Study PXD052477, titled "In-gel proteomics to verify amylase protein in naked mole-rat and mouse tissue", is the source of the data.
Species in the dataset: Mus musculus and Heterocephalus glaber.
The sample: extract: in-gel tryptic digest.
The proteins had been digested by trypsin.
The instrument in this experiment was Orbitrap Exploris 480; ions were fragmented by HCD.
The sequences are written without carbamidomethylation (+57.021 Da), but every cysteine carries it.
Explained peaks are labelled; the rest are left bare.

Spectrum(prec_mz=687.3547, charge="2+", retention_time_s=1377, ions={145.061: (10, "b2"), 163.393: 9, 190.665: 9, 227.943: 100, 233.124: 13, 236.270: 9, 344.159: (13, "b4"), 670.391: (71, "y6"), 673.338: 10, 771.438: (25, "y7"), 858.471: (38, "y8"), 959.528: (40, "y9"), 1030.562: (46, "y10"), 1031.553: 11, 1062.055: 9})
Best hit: SGAQATSTPLSPTR
Probability correct: 90%
PTMs: none | Formula: C56H96N18O22 | Calculated monoisotopic mass: 1372.6947 Da | Mass error: +0.1 ppm | Share of listed intensity explained: 59% | Bond coverage: 6 of 13 | Protein's organism: Heterocephalus glaber | Neutral mass: 1372.695 Da